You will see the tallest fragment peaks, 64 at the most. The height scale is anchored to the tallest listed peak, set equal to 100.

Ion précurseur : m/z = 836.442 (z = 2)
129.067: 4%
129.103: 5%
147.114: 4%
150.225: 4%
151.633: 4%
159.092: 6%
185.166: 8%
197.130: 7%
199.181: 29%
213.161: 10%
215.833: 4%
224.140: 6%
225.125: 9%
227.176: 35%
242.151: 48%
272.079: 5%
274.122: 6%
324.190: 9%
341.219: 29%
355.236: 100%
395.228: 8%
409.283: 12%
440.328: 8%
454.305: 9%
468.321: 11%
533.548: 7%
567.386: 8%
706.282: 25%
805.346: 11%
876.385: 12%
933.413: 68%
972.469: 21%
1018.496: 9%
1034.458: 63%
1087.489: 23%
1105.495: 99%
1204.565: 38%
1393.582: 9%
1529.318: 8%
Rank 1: ILQLVATGAVRDWDD
Estimated probability: 99%
Molecular formula: C74H118N20O24 | Calculated monoisotopic mass: 1670.8628 Da | Measured neutral mass: 1670.869 Da | Order not shown by the fragments: R11-D15
Ions assigned: 129.067 [GA internal]; 159.092 [imm(W)]; 185.166 [LV-28 internal]; 199.181 [a2]; 213.161 [LV internal]; 227.176 [b2]; 242.151 [LQ internal]; 341.219 [QLV internal]; 355.236 [b3]; 440.328 [a4]; 454.305 [LQLV internal]; 468.321 [b4]; 567.386 [b5]; 706.282 [y5]; 805.346 [y6]; 876.385 [y7]; 933.413 [y8]; 1034.458 [y9]; 1087.489 [y10-18]; 1105.495 [y10]; 1204.565 [y11]

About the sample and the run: The sample was sourced from Homo sapiens. How were the ions fragmented? By HCD.